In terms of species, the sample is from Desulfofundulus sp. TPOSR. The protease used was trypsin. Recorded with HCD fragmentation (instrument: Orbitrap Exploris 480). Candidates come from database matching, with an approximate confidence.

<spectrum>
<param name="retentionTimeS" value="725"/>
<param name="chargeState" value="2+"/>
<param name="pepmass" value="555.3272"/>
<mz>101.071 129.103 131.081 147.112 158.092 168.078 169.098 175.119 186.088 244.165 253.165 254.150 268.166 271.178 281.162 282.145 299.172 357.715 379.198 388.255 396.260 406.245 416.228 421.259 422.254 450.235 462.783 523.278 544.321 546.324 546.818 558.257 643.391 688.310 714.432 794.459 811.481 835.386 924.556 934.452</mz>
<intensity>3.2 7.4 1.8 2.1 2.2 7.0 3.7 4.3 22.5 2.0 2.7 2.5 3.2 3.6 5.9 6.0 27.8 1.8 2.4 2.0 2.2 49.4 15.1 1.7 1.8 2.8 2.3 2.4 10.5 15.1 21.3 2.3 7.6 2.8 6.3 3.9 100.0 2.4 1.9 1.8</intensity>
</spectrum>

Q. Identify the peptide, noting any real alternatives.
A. QGIPAVKPGSR (0.99)

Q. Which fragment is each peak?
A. y8 = 811.481 | y8^2+ = 406.245 | b3 = 299.172 | b2 = 186.088 | precursor-NH3^2+ = 546.818 | y4 = 416.228 | precursor-H2O^2+ = 546.324 | y5 = 544.321 | y6 = 643.391 | b2-H2O = 168.078 | y7 = 714.432 | b3-NH3 = 282.145 | b3-H2O = 281.162 | y1 = 175.119 | y8-NH3 = 794.459 | PA internal = 169.098 | a3 = 271.178 | a1 = 101.071 | GIP internal = 268.166 | b5-NH3 = 450.235 | b4-NH3 = 379.198 | y9^2+ = 462.783 | PAVK internal = 396.260 | a2 = 158.092 | y9 = 924.556 | y7^2+ = 357.715

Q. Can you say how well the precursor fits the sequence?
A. Since the calculated m/z is 555.3249, the error works out to +4.1 ppm.

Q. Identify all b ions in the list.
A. b2 and b3.